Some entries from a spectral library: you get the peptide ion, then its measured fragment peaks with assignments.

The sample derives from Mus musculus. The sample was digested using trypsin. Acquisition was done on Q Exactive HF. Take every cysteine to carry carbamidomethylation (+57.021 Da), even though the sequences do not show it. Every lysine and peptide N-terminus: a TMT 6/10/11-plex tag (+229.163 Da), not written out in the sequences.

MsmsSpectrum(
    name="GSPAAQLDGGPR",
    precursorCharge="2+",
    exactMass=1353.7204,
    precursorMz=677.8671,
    peak_mz=np.array([133.043, 140.082, 141.103, 155.082, 155.093, 158.093, 159.133, 169.097, 173.150, 175.119, 176.160, 186.153, 188.160, 200.103, 212.139, 215.114, 230.095, 230.170, 240.135, 248.181, 255.145, 259.197, 272.172, 287.192, 289.207, 307.179, 312.166, 317.202, 345.197, 346.228, 368.192, 369.188, 374.224, 376.276, 386.214, 474.239, 484.215, 501.243, 505.317, 514.319, 517.283, 542.314, 545.277, 577.394, 585.355, 596.303, 613.351, 630.373, 658.360, 721.393, 741.409, 742.383, 813.421, 854.494, 884.458, 969.517, 981.513, 1068.546, 1125.567, 1179.569, 1182.590, 1196.596, 1199.613, 1200.609]),
    RelativeIntensity=np.array([2, 2, 2, 3, 3, 7, 2, 3, 7, 10, 4, 3, 4, 3, 7, 3, 2, 93, 4, 7, 32, 7, 7, 16, 2, 3, 9, 2, 3, 28, 4, 12, 20, 20, 100, 11, 2, 3, 3, 8, 8, 19, 30, 3, 7, 2, 19, 4, 13, 3, 22, 3, 3, 3, 7, 16, 18, 3, 4, 3, 2, 16, 8, 12]),
    ann=["", "", "internal PA-CO", "internal GP", "", "y1-NH3", "", "internal PA", "", "y1", "", "", "", "internal AQ", "", "", "", "intact tag", "internal PAA", "", "y2-NH3", "a1", "y2", "b1", "", "", "y3-NH3", "", "", "a2", "internal PAAQ", "y4-NH3", "b2", "", "y4", "", "y5-NH3", "y5", "", "a4", "", "b4", "", "", "a5", "internal PAAQLD", "b5", "", "", "", "b6", "y7", "y8", "b7", "y9", "b8", "y10", "y11", "", "", "", "", "", ""]
)
Conf.: near certain, 99%

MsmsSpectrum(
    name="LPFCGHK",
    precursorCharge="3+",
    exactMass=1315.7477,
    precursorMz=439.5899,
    peak_mz=np.array([120.081, 133.043, 141.066, 156.077, 158.093, 159.077, 159.092, 166.061, 167.093, 173.150, 175.119, 175.156, 176.160, 186.153, 187.144, 188.160, 195.088, 203.103, 212.512, 212.519, 217.134, 221.103, 229.167, 230.170, 245.092, 248.181, 252.109, 256.149, 257.171, 266.692, 273.212, 285.682, 315.259, 324.145, 331.254, 343.254, 349.243, 359.249, 365.697, 372.244, 376.276, 377.238, 400.275, 403.239, 443.282, 462.327, 471.349, 475.344, 490.322, 499.344, 513.335, 516.371, 556.365, 559.380, 561.396, 570.356, 572.324, 587.375, 589.390, 591.334, 719.413, 723.428, 730.387, 747.407]),
    RelativeIntensity=np.array([18, 11, 6, 3, 5, 5, 6, 3, 5, 6, 18, 3, 4, 5, 3, 6, 5, 5, 6, 5, 6, 4, 4, 100, 6, 10, 3, 5, 12, 21, 3, 3, 21, 7, 3, 67, 7, 3, 4, 4, 82, 31, 6, 5, 8, 6, 3, 10, 33, 3, 9, 3, 5, 7, 4, 9, 3, 11, 24, 3, 5, 3, 4, 4]),
    ann=["imm(F)", "imm(C(cam))", "", "", "", "", "", "", "", "", "", "", "", "", "", "", "", "", "", "", "", "", "", "intact tag", "", "", "", "", "y2 2+", "", "", "y3 2+", "a1", "", "", "b1", "", "y1-NH3", "y4 2+", "", "y1", "", "", "", "", "", "", "", "", "", "y2", "", "", "a3", "", "y3", "", "b3", "", "", "a4", "", "y4", "b4"]
)
Conf.: near certain, 98%

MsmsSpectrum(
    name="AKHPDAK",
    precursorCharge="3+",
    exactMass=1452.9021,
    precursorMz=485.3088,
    peak_mz=np.array([120.081, 136.076, 141.102, 155.126, 156.123, 157.133, 158.093, 158.130, 159.133, 173.150, 175.119, 175.157, 176.160, 186.153, 188.160, 212.549, 212.556, 213.087, 229.167, 230.170, 248.181, 273.212, 301.207, 304.029, 315.739, 318.234, 329.737, 330.200, 367.229, 376.276, 384.268, 398.266, 433.297, 447.313, 479.252, 489.360, 501.340, 503.349, 504.306, 504.347, 520.330, 548.830, 562.340, 603.404, 609.404, 610.406, 612.411, 613.411, 630.470, 637.399, 638.399, 641.409, 648.395, 648.898, 650.400, 658.465, 659.393, 767.530, 812.500, 850.480, 1137.654, 1139.658, 1143.677, 1145.671]),
    RelativeIntensity=np.array([5, 10, 5, 7, 7, 5, 4, 4, 4, 7, 11, 4, 7, 7, 7, 3, 9, 5, 4, 100, 3, 9, 9, 4, 12, 6, 10, 4, 4, 25, 34, 8, 5, 58, 5, 5, 4, 3, 17, 4, 6, 4, 20, 9, 4, 6, 4, 8, 5, 5, 7, 6, 3, 11, 13, 8, 40, 7, 7, 4, 3, 5, 3, 3]),
    ann=["", "", "", "", "", "", "", "", "", "", "", "", "", "", "", "", "", "", "", "intact tag", "", "a1", "b1", "", "", "", "b2 2+", "y4 2+", "", "y1", "", "b3 2+", "", "y2", "", "", "", "", "b5 2+", "", "", "", "y3", "", "", "", "", "", "a2", "", "", "", "", "", "", "b2", "y4", "a3", "", "", "", "", "", ""]
)
Conf.: near certain, 99%

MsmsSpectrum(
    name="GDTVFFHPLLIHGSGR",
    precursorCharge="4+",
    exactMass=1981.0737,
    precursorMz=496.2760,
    peak_mz=np.array([120.081, 153.022, 158.093, 159.113, 166.061, 172.108, 175.119, 183.150, 184.072, 195.088, 199.181, 211.145, 212.119, 215.114, 227.176, 230.171, 235.119, 251.151, 257.130, 257.140, 268.109, 272.172, 285.135, 287.192, 302.146, 304.043, 319.173, 324.229, 330.193, 341.158, 356.168, 358.183, 359.168, 361.211, 376.195, 376.276, 402.219, 432.204, 453.221, 459.241, 475.272, 477.324, 485.257, 503.267, 506.319, 513.254, 517.270, 523.345, 530.314, 534.808, 558.309, 565.797, 574.341, 584.326, 602.336, 626.339, 721.410, 739.422, 749.404, 852.507, 868.479, 896.473, 949.559, 1033.531]),
    RelativeIntensity=np.array([100, 4, 10, 6, 8, 3, 16, 34, 3, 12, 5, 41, 5, 7, 3, 26, 10, 4, 23, 6, 6, 5, 9, 4, 3, 3, 5, 16, 9, 4, 4, 3, 6, 6, 52, 17, 34, 3, 4, 7, 13, 3, 7, 49, 8, 39, 9, 4, 3, 3, 3, 3, 22, 5, 46, 14, 13, 15, 41, 5, 9, 28, 16, 3]),
    ann=["imm(F)", "", "y1-NH3", "", "", "", "y1", "internal PL-CO", "", "internal HG", "internal LL-CO", "internal PL", "", "y2-NH3", "internal LL", "intact tag", "internal HP", "internal IH", "y5 2+", "internal FH-CO", "", "", "internal FH", "b1", "y3-NH3", "", "y3", "internal PLL", "", "", "", "y4-H2O", "y4-NH3", "y7-H2O 2+", "y4", "", "b2", "internal FFH", "", "", "a3", "", "b3-H2O", "b3", "", "y5", "b7 2+", "", "", "y10-H2O 2+", "", "b8 2+", "a4", "b14 3+", "b4", "y6", "y7-H2O", "y7", "b5", "y8", "a6", "b6", "y9", "b7"]
)
Conf.: near certain, 99%

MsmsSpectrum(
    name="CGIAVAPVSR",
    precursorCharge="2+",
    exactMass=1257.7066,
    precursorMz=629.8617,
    peak_mz=np.array([120.081, 133.043, 136.076, 157.097, 157.109, 158.092, 169.097, 169.134, 173.150, 175.119, 176.160, 185.092, 186.153, 188.160, 197.129, 199.107, 202.119, 227.103, 230.170, 242.150, 245.124, 248.181, 262.151, 273.212, 304.044, 331.143, 331.218, 362.206, 376.276, 390.200, 398.238, 402.254, 441.245, 447.221, 458.272, 463.307, 473.328, 474.240, 482.308, 512.283, 529.310, 532.311, 560.306, 574.303, 597.851, 602.298, 603.348, 645.339, 655.389, 673.337, 699.415, 709.955, 730.411, 744.373, 776.381, 801.448, 812.499, 869.520, 1029.549, 1086.572, 1100.591, 1101.591, 1103.599, 1104.596]),
    RelativeIntensity=np.array([3, 3, 3, 3, 3, 11, 8, 21, 10, 27, 8, 3, 8, 6, 15, 4, 3, 6, 100, 7, 7, 16, 7, 3, 5, 3, 3, 17, 18, 12, 4, 4, 13, 18, 15, 8, 26, 12, 6, 7, 10, 15, 24, 3, 3, 11, 3, 6, 7, 12, 7, 6, 28, 7, 4, 32, 3, 13, 15, 3, 13, 15, 16, 27]),
    ann=["", "imm(C(cam))", "", "", "y1-H2O", "y1-NH3", "", "", "", "y1", "", "", "", "", "", "", "", "", "intact tag", "internal GIA", "y2-NH3", "", "y2", "", "", "", "", "a1", "", "b1", "y8-NH3 2+", "", "y4-NH3", "b2", "y4", "", "", "", "", "y5-NH3", "y5", "a3", "b3", "", "", "", "", "", "", "", "y7", "", "b5", "", "", "b6", "y8", "y9", "", "", "", "", "", ""]
)
Conf.: near certain, 99%